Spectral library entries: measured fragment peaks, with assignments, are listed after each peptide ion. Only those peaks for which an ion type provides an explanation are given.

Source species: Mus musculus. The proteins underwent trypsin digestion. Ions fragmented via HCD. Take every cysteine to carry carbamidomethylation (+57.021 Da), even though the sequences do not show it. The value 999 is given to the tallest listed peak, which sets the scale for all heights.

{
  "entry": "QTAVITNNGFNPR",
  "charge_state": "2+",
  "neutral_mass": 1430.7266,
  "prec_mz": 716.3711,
  "peak_mz": [101.071,120.081,143.119,171.113,175.119,197.129,202.119,212.103,213.086,215.140,216.097,230.113,255.145,272.171,283.140,284.127,301.151,372.225,382.208,383.192,386.215,400.219,495.292,590.305,704.343,707.364,818.391,902.415,919.436,1015.500,1032.521,1131.588,1202.624],
  "height": [84,115,61,59,180,46,102,205,87,59,105,342,69,235,230,48,219,48,206,229,75,158,80,130,125,558,285,67,999,61,824,295,319],
  "assignment": ["a1","Imm-F","internal AV-CO","internal AV","y1","internal IT-H2O","a2","b2-H2O","b2-NH3","internal IT","internal TN","b2","y2-NH3","y2","b3-H2O","b3-NH3","b3","a4","b4-H2O","b4-NH3","y3","b4","b5-H2O","y5","y6","prec-H2O(2+)","y7","y8-NH3","y8","y9-NH3","y9","y10","y11"]
}
Confidence in the match: 99%

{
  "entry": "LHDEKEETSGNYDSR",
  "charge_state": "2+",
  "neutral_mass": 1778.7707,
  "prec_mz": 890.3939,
  "peak_mz": [175.119,251.149,262.151,366.179,495.221,765.330,833.853,881.386,899.383,1028.423,1157.468,1285.561,1414.613,1518.651,1529.634],
  "height": [999,503,437,220,235,212,435,319,213,247,407,195,236,170,420],
  "assignment": ["y1","b2","y2","b3","b4","y13(2+)","y14(2+)","b7","y8","y9","y10","y11","y12","b13","y13"]
}
Confidence in the match: 99%

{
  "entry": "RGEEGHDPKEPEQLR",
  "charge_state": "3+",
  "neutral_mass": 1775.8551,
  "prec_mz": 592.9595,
  "peak_mz": [175.119,226.155,333.652,391.164,416.262,450.251,498.776,503.744,529.238,559.256,568.264,586.953,642.357,666.296,709.338,764.295,771.400,781.321,899.492,996.545],
  "height": [160,158,84,366,55,78,655,66,70,114,77,61,578,65,61,49,384,999,82,222],
  "assignment": ["y1","internal PK","b6(2+)","b7(2+)","y3","y7(2+)","y8(2+)","b9(2+)","b5","b10-H2O(2+)","b10(2+)","prec-H2O(3+)","y5","b6","y12-NH3(2+)","b7-NH3","y6","b7","y7","y8"]
}
Confidence in the match: 99%

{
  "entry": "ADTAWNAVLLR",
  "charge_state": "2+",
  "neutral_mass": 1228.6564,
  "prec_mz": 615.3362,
  "peak_mz": [86.097,145.097,155.081,159.076,159.092,173.092,175.119,187.071,199.180,227.176,270.107,288.118,288.201,341.144,359.154,401.286,427.747,500.354,571.392,606.326,606.819,685.434,871.512,942.549,1043.598],
  "height": [850,106,74,123,402,98,481,205,145,79,456,404,138,306,121,249,81,232,394,83,119,941,999,295,86],
  "assignment": ["Imm-L/I","internal TA-CO","internal TA-H2O","a2","Imm-W","internal TA","y1","b2","internal LL-CO","internal LL","b3-H2O","b3","y2","b4-H2O","b4","y3","y7-NH3(2+)","y4","y5","prec-H2O(2+)","prec-NH3(2+)","y6","y7","y8","y9"]
}
Confidence in the match: 99%

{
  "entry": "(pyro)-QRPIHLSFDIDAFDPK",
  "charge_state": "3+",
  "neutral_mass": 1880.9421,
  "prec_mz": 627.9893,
  "peak_mz": [130.087,147.113,201.123,211.144,226.155,229.119,244.165,263.103,268.141,308.171,350.134,364.714,399.224,408.230,449.168,450.281,472.764,478.279,506.259,539.277,569.255,577.298,615.336,644.327,653.332,688.853,692.323,700.430,728.425,805.410,819.899,920.435,1067.507,1077.546,1154.541],
  "height": [58,180,81,65,160,49,999,57,85,275,84,80,116,180,43,64,59,120,42,497,44,81,439,54,372,105,120,52,119,73,105,85,63,138,104],
  "assignment": ["y1-NH3","y1","internal LS","internal PI","y2-H2O","internal DI","y2","internal FD","b2","b5(2+)","internal SFD","b6(2+)","b7-H2O(2+)","b7(2+)","internal DAFD","a4","b8-H2O(2+)","b4","y4","b9(2+)","y10-NH3(2+)","y5","b5","b11-H2O(2+)","b11(2+)","b12(2+)","y6","a6","b6","y7","b14(2+)","y8","y9","b9","y10"]
}
Confidence in the match: 99%